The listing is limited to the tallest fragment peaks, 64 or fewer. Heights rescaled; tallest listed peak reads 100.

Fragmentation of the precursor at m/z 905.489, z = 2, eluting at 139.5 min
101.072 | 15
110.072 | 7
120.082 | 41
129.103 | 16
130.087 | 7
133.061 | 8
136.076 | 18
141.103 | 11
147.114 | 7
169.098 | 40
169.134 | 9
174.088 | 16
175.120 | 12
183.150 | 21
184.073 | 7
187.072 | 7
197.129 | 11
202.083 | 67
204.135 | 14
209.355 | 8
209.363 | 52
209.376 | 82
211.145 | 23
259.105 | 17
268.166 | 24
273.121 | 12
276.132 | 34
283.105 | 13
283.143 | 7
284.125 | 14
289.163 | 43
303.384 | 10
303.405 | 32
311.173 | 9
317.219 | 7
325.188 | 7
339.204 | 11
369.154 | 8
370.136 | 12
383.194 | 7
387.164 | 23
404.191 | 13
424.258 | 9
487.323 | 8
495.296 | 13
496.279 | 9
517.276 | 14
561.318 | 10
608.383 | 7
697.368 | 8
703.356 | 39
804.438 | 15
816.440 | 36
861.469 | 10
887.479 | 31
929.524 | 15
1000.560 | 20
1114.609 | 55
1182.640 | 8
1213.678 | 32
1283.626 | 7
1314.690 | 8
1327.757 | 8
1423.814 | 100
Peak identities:
mz,ion
101.072,immonium Q
174.088,a2
175.120,y1
183.150,int(PL-28)
184.073,b2-18
202.083,b2
211.145,int(PL)
259.105,b3
273.121,int(SGQ)
283.143,int(GQP)
289.163,y2
339.204,int(QPL)
369.154,b4-18
370.136,b4-17
387.164,b4
404.191,y3
424.258,int(PLVN)
495.296,int(PLVNA)
517.276,y4
608.383,int(PLVNAI)
703.356,y5
816.440,y6
929.524,y7
1000.560,y8
1114.609,y9
1213.678,y10
1423.814,y12
Suggested sequence: NSGQPLVNAIIWLDNR - high
PTMs: none; Chemical formula: C80H128N24O24; Intensity explained: 51%; Measured neutral mass: 1808.963 Da; Order not fixed by the main ion series: N1-S2, P5-L6

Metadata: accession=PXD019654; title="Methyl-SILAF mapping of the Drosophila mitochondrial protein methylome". Taxon: Drosophila melanogaster. The protease here was trypsin. Precursors were fragmented using HCD.